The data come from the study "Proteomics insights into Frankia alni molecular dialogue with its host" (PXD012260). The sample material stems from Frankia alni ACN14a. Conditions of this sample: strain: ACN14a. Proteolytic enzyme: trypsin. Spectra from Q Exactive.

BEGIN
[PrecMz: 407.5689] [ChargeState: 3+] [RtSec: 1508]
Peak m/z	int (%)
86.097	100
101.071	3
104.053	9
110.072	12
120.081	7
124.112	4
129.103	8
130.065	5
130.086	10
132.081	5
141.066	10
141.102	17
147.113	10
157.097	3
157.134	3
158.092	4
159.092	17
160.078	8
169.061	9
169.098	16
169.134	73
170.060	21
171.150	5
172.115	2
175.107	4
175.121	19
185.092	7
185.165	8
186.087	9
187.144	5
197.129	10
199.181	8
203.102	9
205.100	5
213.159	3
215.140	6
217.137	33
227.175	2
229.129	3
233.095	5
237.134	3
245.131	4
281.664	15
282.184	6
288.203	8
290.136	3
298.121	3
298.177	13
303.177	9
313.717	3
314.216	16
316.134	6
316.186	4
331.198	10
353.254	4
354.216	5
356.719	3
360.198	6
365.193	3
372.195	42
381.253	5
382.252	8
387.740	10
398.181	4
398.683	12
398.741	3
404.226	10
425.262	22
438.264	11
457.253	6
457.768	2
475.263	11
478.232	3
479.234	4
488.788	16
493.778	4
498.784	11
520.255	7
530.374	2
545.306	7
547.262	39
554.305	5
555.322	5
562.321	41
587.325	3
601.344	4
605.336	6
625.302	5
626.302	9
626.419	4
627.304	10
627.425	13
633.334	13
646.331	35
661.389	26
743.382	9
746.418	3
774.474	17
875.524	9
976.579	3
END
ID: IMTTLVHHLR, 0.99
Formula: C54H93N17O13S | Mass error: -0.9 ppm | Explained intensity: 37% | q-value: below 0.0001 | Protein match: 3-ketoacyl-CoA thiolase (Thiolase I, acetyl-CoA transferase), in complex with FadB (fadA, Q0REJ4) | Residues: 334-343 | Species: Frankia alni
Marked peaks: 86.10 immonium L/I, 562.32 y4+, 217.14 a2+, 661.39 y5+, 425.26 y3+, 175.12 y1+, 774.47 y6+, 488.79 y8++, 281.66 y4++, 298.18 internal TTL-H2O, 110.07 immonium H, 438.26 y7++, 387.74 y6++, 331.20 y5++, 104.05 immonium M, 875.52 y7+, 288.20 y2+, 545.31 y9-H2O++, 554.31 y9++, 245.13 b2+, 158.09 y1-NH3+, 316.19 internal TTL